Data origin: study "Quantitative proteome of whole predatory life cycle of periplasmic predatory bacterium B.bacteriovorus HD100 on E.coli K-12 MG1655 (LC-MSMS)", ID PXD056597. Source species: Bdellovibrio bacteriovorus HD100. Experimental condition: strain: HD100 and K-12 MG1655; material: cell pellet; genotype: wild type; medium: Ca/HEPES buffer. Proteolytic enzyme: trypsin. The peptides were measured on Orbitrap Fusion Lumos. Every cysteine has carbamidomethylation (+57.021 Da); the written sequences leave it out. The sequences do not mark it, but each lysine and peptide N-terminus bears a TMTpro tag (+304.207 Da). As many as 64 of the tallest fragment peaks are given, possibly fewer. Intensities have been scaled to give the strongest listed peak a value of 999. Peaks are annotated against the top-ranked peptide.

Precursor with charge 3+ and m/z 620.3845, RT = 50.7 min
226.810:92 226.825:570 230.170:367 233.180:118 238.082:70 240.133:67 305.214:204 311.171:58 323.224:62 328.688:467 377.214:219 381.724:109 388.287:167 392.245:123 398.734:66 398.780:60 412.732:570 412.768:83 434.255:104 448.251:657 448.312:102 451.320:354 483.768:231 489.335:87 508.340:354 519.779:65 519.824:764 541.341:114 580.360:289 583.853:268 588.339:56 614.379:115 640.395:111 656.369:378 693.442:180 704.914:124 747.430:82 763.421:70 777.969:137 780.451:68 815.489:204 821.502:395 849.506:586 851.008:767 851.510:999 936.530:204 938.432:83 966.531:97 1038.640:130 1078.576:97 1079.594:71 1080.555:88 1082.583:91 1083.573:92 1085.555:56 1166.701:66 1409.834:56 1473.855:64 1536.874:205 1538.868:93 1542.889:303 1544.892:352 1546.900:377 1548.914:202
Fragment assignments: 451.320 (y1), 580.360 (y2), 693.442 (y3), 821.502 (y4), 936.530 (y5), 392.245 (b1), 1038.640 (b4), 519.824 (b4++), 1166.701 (b5), 583.853 (b5++), 640.395 (b6++), 704.914 (b7++), 614.379 (precursor-H2O+++), 305.214 (cleaved tag)
Call: SKVDQLEK (0.99)
Modifications: only the fixed ones; Error: -1.5 ppm; Matched intensity: 24%; Bond coverage: 6 of 7; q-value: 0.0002; Protein: YusX protein (yusX, Q6MHE7); Organism: Bdellovibrio bacteriovorus; Observed mass: 1858.132 Da